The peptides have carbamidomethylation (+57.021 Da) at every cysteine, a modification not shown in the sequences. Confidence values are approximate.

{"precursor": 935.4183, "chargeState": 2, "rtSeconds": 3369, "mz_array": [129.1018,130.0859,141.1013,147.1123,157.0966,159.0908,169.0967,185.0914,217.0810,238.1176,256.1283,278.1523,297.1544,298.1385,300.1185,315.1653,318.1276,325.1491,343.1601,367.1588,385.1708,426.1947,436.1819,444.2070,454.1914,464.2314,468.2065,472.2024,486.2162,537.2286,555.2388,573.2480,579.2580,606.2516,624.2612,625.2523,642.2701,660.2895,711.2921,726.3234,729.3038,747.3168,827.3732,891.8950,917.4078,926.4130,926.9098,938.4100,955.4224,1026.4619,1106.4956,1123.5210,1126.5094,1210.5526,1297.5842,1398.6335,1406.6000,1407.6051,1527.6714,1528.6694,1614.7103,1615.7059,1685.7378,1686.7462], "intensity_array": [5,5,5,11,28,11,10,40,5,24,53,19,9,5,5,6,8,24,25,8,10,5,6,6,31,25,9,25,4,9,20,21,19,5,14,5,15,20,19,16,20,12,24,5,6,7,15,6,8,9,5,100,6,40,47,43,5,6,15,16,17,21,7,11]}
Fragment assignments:
* 129.1018 = y1-H2O
* 130.0859 = y1-NH3
* 141.1013 = int(PA-CO)
* 147.1123 = y1
* 157.0966 = a2
* 159.0908 = immonium W
* 169.0967 = int(PA)
* 185.0914 = b2
* 217.0810 = int(SE)
* 238.1176 = b3-H2O
* 256.1283 = b3
* 278.1523 = y2
* 297.1544 = int(PAQ)
* 315.1653 = a4
* 318.1276 = int(WM)
* 325.1491 = b4-H2O
* 343.1601 = b4
* 385.1708 = int(PASE)
* 444.2070 = a5
* 454.1914 = b5-H2O
* 464.2314 = y3
* 472.2024 = b5
* 486.2162 = int(PASET)
* 555.2388 = b6-H2O
* 573.2480 = b6
* 579.2580 = y4
* 642.2701 = b7-H2O
* 726.3234 = y5
* 729.3038 = b8-H2O
* 747.3168 = b8
* 827.3732 = y6
* 891.8950 = y16²⁺
* 926.4130 = precursor-H2O²⁺
* 926.9098 = precursor-NH3²⁺
* 938.4100 = y7-NH3
* 955.4224 = y7
* 1026.4619 = y8
* 1106.4956 = y9-NH3
* 1123.5210 = y9
* 1210.5526 = y10
* 1297.5842 = y11
* 1398.6335 = y12
* 1406.6000 = b14
* 1407.6051 = b14+i
* 1527.6714 = y13
* 1528.6694 = y13+i
* 1614.7103 = y14
* 1615.7059 = y14+i
* 1685.7378 = y15
* 1686.7462 = y15+i
Proposed sequence: SPASETSSPAQTFDWMK
Certainty: 0.99
PTMs: none | Elemental formula: C81H120N20O29S | Theoretical neutral mass: 1868.8251 Da | Precursor mass error: -1.6 ppm | Explained intensity: 88% | From protein: Homeobox protein Hox-A1 (HOXA1, P49639) | Position in protein: 193-209 | Species: Homo sapiens | Observed mass: 1868.822 Da

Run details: The sample originates from Homo sapiens. The digestion used trypsin. Which fragmentation method? HCD.